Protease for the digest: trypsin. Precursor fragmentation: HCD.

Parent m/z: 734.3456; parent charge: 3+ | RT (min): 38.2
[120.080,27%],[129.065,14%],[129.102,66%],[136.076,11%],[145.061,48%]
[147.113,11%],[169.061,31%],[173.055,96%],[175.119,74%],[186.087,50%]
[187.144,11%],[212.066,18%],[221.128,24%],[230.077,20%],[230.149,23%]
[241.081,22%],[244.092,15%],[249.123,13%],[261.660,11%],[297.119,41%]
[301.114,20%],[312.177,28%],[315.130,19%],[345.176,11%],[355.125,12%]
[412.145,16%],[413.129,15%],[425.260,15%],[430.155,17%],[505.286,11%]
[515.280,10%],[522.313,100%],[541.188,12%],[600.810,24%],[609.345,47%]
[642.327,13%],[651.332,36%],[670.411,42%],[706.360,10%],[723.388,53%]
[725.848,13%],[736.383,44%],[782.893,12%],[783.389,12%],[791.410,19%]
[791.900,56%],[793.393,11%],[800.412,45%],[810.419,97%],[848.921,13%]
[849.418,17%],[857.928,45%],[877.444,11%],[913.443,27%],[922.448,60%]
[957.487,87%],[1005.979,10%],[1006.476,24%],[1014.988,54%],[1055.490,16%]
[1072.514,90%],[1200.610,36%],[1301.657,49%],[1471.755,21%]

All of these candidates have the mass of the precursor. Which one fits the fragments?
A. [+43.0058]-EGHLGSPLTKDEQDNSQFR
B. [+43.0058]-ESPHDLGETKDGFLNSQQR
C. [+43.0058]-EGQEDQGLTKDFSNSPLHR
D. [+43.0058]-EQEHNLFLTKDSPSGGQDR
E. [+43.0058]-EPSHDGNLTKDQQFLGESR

The answer is C, [+43.0058]-EGQEDQGLTKDFSNSPLHR. The number of matched b and y ions is 5 for A, 3 for B, 22 for C, 6 for D and 3 for E.

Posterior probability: 0.99
Interpreted peaks: 175.119 = y1, 312.177 = y2, 425.260 = y3, 522.313 = y4, 261.660 = y4^2, 609.345 = y5, 723.388 = y6, 810.419 = y7, 957.487 = y8, 1072.514 = y9, 1200.610 = y10, 600.810 = y10^2, 1301.657 = y11, 651.332 = y11^2, 1471.755 = y13, 736.383 = y13^2, 800.412 = y14^2, 857.928 = y15^2, 922.448 = y16^2, 1014.988 = y18^2, 173.055 = b1, 230.077 = b2, 505.286 = y4-NH3, 706.360 = y6-NH3, 793.393 = y7-NH3, 1055.490 = y9-NH3, 642.327 = y11-H2O^2, 791.410 = y14-H2O^2, 791.900 = y14-NH3^2, 848.921 = y15-H2O^2, 849.418 = y15-NH3^2, 913.443 = y16-H2O^2, 1005.979 = y18-H2O^2, 1006.476 = y18-NH3^2, 212.066 = b2-H2O, 145.061 = a1, 186.087 = internal GQ, 230.149 = internal TK, 244.092 = internal DQ, 297.119 = internal GQE-H2O, 301.114 = internal DQG, 315.130 = internal GQE, 345.176 = internal TKD, 430.155 = internal GQED, 120.080 = immonium F